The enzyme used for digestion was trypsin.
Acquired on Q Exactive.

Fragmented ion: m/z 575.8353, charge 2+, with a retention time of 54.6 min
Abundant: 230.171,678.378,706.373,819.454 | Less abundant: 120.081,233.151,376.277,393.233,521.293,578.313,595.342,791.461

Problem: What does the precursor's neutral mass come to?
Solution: 1149.656 Da, i.e. (m/z − 1.00728) × 2.

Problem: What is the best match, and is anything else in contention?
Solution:
#1 (+229.16)-YQGQLVTL [99%]

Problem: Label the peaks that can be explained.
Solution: y(2)+ = 233.151; b(1)+ = 393.233; b(2)+ = 521.293; b(3)+ = 578.313; b(4)+ = 706.373; b(5)+ = 819.454; a(4)+ = 678.378; a(5)+ = 791.461; whole tag = 230.171

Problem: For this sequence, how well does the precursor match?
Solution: The theoretical value, m/z 575.8371, yields a relative error of -3.1 ppm.

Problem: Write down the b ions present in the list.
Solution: b1, b2, b3, b4 and b5.